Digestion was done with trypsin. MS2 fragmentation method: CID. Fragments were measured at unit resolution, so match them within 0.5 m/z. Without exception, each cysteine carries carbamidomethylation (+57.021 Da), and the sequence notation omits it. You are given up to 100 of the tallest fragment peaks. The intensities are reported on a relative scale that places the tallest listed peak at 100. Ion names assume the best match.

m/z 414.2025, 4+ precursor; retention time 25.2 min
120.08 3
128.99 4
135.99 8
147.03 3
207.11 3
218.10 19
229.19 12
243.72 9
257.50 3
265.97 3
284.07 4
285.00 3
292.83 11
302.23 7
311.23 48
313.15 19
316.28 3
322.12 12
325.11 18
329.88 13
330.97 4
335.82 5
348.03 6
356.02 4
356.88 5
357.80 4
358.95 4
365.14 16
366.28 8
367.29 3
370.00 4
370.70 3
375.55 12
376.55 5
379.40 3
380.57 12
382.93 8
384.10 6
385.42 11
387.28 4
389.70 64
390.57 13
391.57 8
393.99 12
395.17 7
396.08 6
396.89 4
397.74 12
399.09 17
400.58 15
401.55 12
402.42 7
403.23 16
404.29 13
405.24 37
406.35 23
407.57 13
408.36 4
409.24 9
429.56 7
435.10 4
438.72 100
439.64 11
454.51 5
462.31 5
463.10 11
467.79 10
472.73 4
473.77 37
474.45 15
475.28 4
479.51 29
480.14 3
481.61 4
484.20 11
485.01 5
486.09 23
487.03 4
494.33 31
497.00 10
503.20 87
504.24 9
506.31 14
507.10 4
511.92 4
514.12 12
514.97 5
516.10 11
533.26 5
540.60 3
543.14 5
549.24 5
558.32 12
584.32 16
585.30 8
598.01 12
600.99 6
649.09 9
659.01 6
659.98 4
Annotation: y(1) 147.03; y(2) 218.10; y(7)²⁺ 365.14; y(8)²⁺ 438.72; y(9)²⁺ 503.20; b(6)²⁺ 389.70; immonium F 120.08
Leading candidate: LRSEYEFGHTTDAK
P(correct): 99%
Other candidates: none found
Formula: C72H108N20O25
Precursor mass error: +0.9 ppm
Precursor neutral mass: 1652.781 Da
Order not shown by the fragments: L1-Y5, G8-D12